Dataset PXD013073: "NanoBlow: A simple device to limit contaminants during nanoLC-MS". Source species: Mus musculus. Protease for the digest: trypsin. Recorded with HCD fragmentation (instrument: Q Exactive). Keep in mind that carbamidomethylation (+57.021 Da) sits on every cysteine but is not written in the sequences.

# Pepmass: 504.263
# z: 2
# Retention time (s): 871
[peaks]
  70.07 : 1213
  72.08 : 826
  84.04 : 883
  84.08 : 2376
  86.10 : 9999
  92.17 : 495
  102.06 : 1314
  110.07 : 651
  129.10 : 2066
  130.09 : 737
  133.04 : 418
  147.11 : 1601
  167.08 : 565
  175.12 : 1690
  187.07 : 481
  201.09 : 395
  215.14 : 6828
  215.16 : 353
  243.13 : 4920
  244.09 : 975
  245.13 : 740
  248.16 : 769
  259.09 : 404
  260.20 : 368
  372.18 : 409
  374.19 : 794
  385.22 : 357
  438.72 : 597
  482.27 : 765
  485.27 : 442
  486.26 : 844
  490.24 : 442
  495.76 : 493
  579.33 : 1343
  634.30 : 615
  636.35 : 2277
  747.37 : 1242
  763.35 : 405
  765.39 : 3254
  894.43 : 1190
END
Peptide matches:
1. LEEGPPHTK [0.99]
PTMs: none; Molecular formula: C44H70N12O15; Share of listed intensity explained: 82%; Backbone bonds with an ion: 8 of 8; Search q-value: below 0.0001; Observed mass: 1006.511 Da
Fragment assignments:
- 70.07: Imm-P
- 84.04: Imm-E-H2O
- 84.08: Imm-K-NH3
- 86.10: Imm-L/I
- 102.06: Imm-E
- 110.07: Imm-H
- 129.10: y1-H2O
- 130.09: y1-NH3
- 147.11: y1
- 187.07: int. EG
- 215.14: a2
- 243.13: b2
- 248.16: y2
- 259.09: int. EE
- 372.18: b3
- 374.19: y7-H2O++
- 385.22: y3
- 438.72: y8-H2O++
- 482.27: y4
- 579.33: y5
- 636.35: y6
- 747.37: y7-H2O
- 765.39: y7
- 894.43: y8